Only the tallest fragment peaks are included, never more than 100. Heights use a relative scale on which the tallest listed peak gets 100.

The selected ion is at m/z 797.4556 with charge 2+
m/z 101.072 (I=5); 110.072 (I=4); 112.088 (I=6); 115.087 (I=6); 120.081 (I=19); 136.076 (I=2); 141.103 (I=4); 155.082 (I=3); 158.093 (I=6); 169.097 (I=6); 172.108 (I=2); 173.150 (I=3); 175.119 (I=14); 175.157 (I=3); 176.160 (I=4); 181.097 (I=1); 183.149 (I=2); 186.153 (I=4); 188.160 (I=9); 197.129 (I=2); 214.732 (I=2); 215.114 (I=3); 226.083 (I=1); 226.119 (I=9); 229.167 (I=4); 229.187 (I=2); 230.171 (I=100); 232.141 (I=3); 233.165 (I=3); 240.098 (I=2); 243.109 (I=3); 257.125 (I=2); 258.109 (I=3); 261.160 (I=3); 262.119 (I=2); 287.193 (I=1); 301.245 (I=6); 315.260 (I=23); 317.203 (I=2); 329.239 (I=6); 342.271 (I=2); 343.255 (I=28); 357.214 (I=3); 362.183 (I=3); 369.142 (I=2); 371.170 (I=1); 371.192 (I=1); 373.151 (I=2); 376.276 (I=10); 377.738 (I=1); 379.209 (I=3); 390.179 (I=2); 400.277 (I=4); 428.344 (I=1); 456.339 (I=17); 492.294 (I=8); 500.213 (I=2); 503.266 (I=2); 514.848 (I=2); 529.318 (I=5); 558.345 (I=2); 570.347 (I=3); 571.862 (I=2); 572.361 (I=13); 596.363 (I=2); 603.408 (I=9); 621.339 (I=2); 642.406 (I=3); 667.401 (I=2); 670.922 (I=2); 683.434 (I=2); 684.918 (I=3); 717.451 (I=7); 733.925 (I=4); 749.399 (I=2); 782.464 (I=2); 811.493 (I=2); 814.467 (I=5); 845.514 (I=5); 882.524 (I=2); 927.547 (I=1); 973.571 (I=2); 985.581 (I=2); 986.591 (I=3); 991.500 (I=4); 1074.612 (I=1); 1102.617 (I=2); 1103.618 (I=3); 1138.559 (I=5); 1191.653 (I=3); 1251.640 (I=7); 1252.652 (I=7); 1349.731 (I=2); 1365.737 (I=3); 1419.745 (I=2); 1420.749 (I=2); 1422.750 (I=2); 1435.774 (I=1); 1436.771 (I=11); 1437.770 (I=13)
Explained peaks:
m/z 175.119: y1
m/z 232.141: y2
m/z 379.209: y3
m/z 492.294: y4
m/z 621.339: y5
m/z 749.399: y6
m/z 991.500: y8
m/z 1138.559: y9
m/z 1251.640: y10
m/z 343.255: b1
m/z 456.339: b2
m/z 603.408: b3
m/z 717.451: b4
m/z 845.514: b5
m/z 973.571: b6
m/z 1102.617: b7
m/z 158.093: y1-NH3
m/z 215.114: y2-NH3
m/z 362.183: y3-NH3
m/z 315.260: a1
m/z 428.344: a2
m/z 1074.612: a7
m/z 371.170: int NQQ
m/z 371.192: int QEL
m/z 390.179: int FNQ
m/z 500.213: int NQQE
m/z 503.266: int LFNQ
m/z 101.072: imm. Q
m/z 112.088: imm. R-NH3
m/z 120.081: imm. F
m/z 230.171: whole tag
m/z 1103.618: b7 isotope
m/z 1252.652: y10 isotope
Assignment: (tmt)-ILFNQQELFGR - very high, 99%
Mods: a TMT 6/10/11-plex tag on the N-terminus; Chemical formula: C71[13C]4H117N18[15N]O19; Theoretical neutral mass: 1592.8878 Da; Explained intensity: 56%; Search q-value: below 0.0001; Organism: Mus musculus; Observed mass: 1592.897 Da

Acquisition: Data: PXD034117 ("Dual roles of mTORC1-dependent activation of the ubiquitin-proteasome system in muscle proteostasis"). The material is from Mus musculus. Sample details: material: skeletal muscle. The enzyme used for digestion was trypsin. Source instrument: Q Exactive HF.